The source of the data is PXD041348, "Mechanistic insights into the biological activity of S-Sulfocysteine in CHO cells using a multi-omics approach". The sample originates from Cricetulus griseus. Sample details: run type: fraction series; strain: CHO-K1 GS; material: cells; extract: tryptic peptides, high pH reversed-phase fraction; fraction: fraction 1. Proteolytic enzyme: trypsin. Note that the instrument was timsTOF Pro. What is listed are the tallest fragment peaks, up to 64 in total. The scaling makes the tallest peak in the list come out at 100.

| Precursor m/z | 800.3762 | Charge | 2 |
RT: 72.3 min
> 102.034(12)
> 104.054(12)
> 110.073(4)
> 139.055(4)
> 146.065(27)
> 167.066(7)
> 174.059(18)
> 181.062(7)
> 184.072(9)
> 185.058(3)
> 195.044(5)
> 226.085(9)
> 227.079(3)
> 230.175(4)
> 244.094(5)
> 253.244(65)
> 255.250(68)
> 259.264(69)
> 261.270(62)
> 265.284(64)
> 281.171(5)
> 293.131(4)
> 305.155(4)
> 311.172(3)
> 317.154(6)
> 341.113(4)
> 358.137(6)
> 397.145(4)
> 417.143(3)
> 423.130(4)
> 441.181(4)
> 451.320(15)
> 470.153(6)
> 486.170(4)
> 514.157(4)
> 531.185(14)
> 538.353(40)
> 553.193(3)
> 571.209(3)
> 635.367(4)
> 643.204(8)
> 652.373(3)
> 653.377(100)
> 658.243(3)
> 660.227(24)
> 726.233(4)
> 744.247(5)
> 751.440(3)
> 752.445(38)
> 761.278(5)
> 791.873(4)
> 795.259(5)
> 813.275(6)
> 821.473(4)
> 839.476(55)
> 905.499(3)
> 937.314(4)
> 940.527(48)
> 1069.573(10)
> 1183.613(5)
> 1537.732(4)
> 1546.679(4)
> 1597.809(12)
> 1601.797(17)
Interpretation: (+42.01)-MENNETSVDSK(+304.21)
Assignment confidence: firm, 99%
Modifications: acetylation on the N-terminus and a TMTpro tag on K11
Elemental formula: C58[13C]7H107N15[15N]2O27S
Monoisotopic mass: 1598.7419 Da
Mass error: -2.5 ppm
Matched intensity: 47%
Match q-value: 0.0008
From protein: Caspase-3 (CASP 3, C4PFX6)
Measured neutral mass: 1598.738 Da
Annotation:
451.320 y1
538.353 y2
653.377 y3
752.445 y4
839.476 y5
940.527 y6
1069.573 y7
1183.613 y8
174.059 b1
417.143 b3
531.185 b4
660.227 b5
761.278 b6
635.367 y3-18
821.473 y5-18
514.157 b4-17
643.204 b5-17
744.247 b6-17
146.065 a1
791.873 prec-17^2
244.094 internal EN
358.137 internal ENN
104.054 immonium M